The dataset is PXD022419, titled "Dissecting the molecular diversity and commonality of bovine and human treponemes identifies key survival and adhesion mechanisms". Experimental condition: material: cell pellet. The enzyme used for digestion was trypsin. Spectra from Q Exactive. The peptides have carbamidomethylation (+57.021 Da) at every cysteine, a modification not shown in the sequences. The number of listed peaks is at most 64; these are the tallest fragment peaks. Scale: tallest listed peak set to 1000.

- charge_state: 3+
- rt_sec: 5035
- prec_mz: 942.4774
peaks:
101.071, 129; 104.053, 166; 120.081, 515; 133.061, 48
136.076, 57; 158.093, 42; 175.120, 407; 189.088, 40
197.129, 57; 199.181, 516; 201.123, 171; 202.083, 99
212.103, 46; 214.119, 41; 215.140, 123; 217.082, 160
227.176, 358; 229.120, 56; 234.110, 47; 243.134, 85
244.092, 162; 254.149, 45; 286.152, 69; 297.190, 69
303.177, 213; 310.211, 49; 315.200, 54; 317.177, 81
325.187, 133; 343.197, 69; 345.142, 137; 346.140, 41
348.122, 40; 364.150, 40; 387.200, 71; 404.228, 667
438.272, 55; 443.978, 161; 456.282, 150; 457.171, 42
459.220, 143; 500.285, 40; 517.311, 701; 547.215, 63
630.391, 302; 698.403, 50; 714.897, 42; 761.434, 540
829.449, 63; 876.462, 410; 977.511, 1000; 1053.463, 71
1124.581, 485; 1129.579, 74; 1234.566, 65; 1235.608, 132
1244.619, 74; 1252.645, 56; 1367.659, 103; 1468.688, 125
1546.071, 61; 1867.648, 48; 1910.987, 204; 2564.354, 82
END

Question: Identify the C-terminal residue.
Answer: Arginine, R.

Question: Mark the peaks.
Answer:
y1 +R	175.12
y2 +Q	303.18
y3 +T	404.23
y4 +I	517.31
y5 +I	630.39
y6 +M	761.43
y7 +D	876.46
y8 +T	977.51
y9 +F	1124.58
y10 +Q	1252.65
y11 +D	1367.66
y12 +T	1468.69
b2 +LI	227.18
b5 +AGT	456.28
b7 +LE	698.40
b8 +M	829.45
b11 +SNV	1129.58
b12 +D	1244.62
y1-NH3	158.09
y2-NH3	286.15
y3-NH3	387.20
y4-NH3	500.29
y10-NH3	1235.61
b5-H2O	438.27
a2	199.18
internal-TD-CO	189.09
internal-TL-H2O	197.13
internal-DL-CO	201.12
internal-SN	202.08
internal-NV	214.12
internal-TL	215.14
internal-TD	217.08
internal-DL	229.12
internal-LE	243.13
internal-DQ	244.09
internal-ITQ-H2O	325.19
internal-ITQ	343.20
internal-TDQ	345.14
internal-FTD-H2O	346.14
internal-EMS	348.12
internal-FTD	364.15
Q immonium	101.07
M immonium	104.05
F immonium	120.08

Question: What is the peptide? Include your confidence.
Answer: LIAGTLEMSNVDLTDQFTDMIITQR
Confidence: secure, 99%

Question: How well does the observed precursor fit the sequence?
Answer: With a calculated m/z of 942.4735, the error comes to +4.1 ppm.

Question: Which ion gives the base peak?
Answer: The signal at m/z 977.511 corresponds to y8, namely the last 8 residues (TDMIITQR), charge 1+.

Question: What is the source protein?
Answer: Flagellar hook protein FlgE (flgE, Q56326, Treponema phagedenis), residues 415 to 439 (not unique: other genes encoding it, 1).

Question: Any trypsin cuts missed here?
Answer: No site was missed.